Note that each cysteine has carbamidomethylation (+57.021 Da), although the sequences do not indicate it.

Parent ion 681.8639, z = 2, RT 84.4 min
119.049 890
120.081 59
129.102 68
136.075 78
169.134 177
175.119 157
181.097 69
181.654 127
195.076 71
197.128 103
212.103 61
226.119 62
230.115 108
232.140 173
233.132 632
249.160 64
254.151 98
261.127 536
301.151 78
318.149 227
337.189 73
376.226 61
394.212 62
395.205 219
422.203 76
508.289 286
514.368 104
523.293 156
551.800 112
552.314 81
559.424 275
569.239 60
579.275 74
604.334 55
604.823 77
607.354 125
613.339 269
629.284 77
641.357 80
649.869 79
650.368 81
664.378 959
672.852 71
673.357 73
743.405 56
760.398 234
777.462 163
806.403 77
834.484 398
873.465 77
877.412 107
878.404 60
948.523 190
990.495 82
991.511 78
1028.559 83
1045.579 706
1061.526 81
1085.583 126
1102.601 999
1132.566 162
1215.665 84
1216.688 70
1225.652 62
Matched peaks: 175.119 y1, 232.140 y2, 395.205 y3, 508.289 y4, 607.354 y5, 664.378 y6, 777.462 y7, 834.484 y8, 948.523 y9, 1045.579 y10, 523.293 y10 2+, 1102.601 y11, 551.800 y11 2+, 261.127 b2, 318.149 b3, 1028.559 y10-NH3, 1085.583 y11-NH3, 197.128 b2-CH4SO, 254.151 b3-CH4SO, 569.239 b6-NH3, 233.132 a2, 649.869 precursor-CH4SO 2+, 672.852 precursor-H2O 2+, 673.357 precursor-NH3 2+, 212.103 int(PN), 376.226 int(VLY), 136.075 immonium Y, 650.368 precursor-CH4SO 2+ isotope
Best match: M[+15.9949]LGPNGIGVLYGR [very high]
PTMs: oxidation on M1; Elemental formula: C60H99N17O17S; Calculated monoisotopic mass: 1361.7126 Da; Precursor mass error: +0.5 ppm; Backbone bonds with an ion: 11 of 12; Protein match: Probable cysteine desulfurase (csd, P9WQ69); Residues: 234-246; Species: Mycobacterium tuberculosis; Measured neutral mass: 1361.713 Da; Residues the ladder does not order: M1-L2
Apparently also in the isolation window: TQAALLEAMEER (2+, m/z 681.34): 230.115 b2, 301.151 b3, 877.412 y7, 990.495 y8, 1061.526 y9, 1132.566 y10

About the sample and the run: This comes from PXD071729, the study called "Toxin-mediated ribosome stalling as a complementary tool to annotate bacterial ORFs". Organism: Mycobacterium tuberculosis H37Rv. Proteins were proteolysed with trypsin. These spectra were measured on Orbitrap Eclipse.